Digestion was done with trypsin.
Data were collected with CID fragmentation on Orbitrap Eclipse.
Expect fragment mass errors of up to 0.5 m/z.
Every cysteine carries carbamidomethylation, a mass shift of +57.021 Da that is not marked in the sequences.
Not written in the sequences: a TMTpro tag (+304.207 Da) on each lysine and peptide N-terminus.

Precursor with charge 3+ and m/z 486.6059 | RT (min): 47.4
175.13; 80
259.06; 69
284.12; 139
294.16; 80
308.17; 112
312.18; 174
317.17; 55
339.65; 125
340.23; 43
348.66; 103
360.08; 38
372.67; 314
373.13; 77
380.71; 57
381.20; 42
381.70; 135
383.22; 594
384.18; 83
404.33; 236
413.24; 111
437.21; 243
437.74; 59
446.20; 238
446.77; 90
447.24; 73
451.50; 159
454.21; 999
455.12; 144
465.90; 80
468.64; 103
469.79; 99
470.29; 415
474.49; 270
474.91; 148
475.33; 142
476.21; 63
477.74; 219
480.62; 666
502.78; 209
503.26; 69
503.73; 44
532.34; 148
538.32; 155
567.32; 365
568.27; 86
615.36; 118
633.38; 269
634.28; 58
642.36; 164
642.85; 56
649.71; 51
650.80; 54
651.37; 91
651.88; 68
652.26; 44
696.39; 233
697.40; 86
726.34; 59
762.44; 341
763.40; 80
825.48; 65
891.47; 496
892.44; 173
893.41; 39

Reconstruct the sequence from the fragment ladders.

Precursor neutral mass is 1456.796 Da (m/z 486.6059, charge state 3+).

y-ion ladder, read starting at the C-terminus, from H2O plus a proton (19.018):
y1 175.13: +156.11 = R
y2 312.18: +137.05 = H
y3 383.22: +71.04 = A
y4 454.21: +70.99 = A
y5 567.32: +113.11 = L/I
y6 696.39: +129.07 = E
y7 825.48: +129.09 = E
Mass difference, last y ion to MH+: 632.32 = an unresolved gap

In the b series, reading runs from the N-terminus and begins at a proton (1.007):
b1 404.33: +403.32 = V with the terminal +304.21
b 532.34: +128.01 = a gap, perhaps Q, or A + G
b 633.38: +101.04 = T
b 762.44: +129.06 = E
b 891.47: +129.03 = E

From these steps alone: V{128.01}TEELAAHR. L is written for L/I.

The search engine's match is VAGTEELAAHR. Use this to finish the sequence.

128.01: AG, 128.059 by calculation
Total: 1456.796 Da calculated, 1456.796 Da from the precursor.

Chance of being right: 0.99
Assignments: y(1) = 175.13 | y(5)²⁺ = 284.12 | y(2)-H2O = 294.16 | y(2) = 312.18 | y(6)²⁺ = 348.66 | b(5)-H2O²⁺ = 372.67 | b(5)²⁺ = 381.70 | y(3) = 383.22 | y(3) iso1 = 384.18 | b(1) = 404.33 | y(7)²⁺ = 413.24 | y(4)-NH3 or b(6)-H2O²⁺ = 437.21 | b(6)²⁺ = 446.20 | y(4) = 454.21 | y(4) iso1 = 455.12 | p-H2O³⁺ = 480.62 | b(7)²⁺ = 502.78 | b(3) = 532.34 | b(8)²⁺ = 538.32 | y(5) = 567.32 | y(5) iso1 = 568.27 | b(4)-H2O = 615.36 | b(4) = 633.38 | b(4) iso1 = 634.28 | b(10)²⁺ = 642.36 | y(6) = 696.39 | y(6) iso1 = 697.40 | b(5) = 762.44 | b(5) iso1 = 763.40 | y(7) = 825.48 | b(6) = 891.47 | b(6) iso1 = 892.44